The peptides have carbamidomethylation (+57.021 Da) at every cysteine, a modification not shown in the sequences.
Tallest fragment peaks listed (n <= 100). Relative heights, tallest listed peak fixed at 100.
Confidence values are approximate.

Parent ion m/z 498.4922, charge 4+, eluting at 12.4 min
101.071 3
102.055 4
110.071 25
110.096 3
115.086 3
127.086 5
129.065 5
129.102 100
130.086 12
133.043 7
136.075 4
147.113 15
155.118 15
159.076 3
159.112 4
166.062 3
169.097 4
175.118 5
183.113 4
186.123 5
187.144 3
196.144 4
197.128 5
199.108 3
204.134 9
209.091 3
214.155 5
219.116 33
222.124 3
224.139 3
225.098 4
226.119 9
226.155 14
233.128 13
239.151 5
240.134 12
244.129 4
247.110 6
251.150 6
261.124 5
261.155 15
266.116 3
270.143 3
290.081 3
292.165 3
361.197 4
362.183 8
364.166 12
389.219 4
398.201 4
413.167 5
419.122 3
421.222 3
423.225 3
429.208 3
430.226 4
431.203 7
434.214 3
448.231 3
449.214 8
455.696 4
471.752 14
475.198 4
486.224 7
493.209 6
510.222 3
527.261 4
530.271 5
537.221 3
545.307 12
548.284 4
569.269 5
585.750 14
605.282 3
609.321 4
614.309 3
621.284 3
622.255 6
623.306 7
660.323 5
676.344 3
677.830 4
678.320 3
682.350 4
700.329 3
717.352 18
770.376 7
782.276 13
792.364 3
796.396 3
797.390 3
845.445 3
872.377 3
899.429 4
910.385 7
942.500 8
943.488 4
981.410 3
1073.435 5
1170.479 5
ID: QIHSVQKPYKCEECGK
Assignment confidence: 0.99
Also possible: n/a
Elemental formula: C84H135N25O27S2
Theoretical neutral mass: 1989.9401 Da
Error: -0.2 ppm
Share of listed intensity explained: 45%
Bonds covered: 9 of 15
Order not fixed by the main ion series: Q1-K7
Explained peaks:
101.07 → a(1)
102.06 → Imm-E
110.07 → Imm-H
129.10 → y(1)-H2O
130.09 → y(1)-NH3
133.04 → Imm-C(cam)
136.08 → Imm-Y
147.11 → y(1)
186.12 → y(2)-H2O
204.13 → y(2)
214.16 → a(2)
224.14 → b(2)-H2O
247.11 → y(4)²⁺
361.20 → b(9)³⁺
362.18 → b(3)-NH3
364.17 → y(3)
389.22 → internal KPY
419.12 → internal CEE
448.23 → b(4)-H2O
449.21 → b(4)-NH3
455.70 → y(7)²⁺
475.20 → y(4)-H2O
493.21 → y(4)
537.22 → y(8)²⁺
548.28 → b(5)-NH3
585.75 → y(9)²⁺
622.26 → y(5)
676.34 → b(6)-NH3
782.28 → y(6)
910.39 → y(7)
1073.44 → y(8)
1170.48 → y(9)

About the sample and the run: Sample conditions: run type: standard. The spectra were recorded with HCD fragmentation. No biological sample was used; the peptides were synthesised.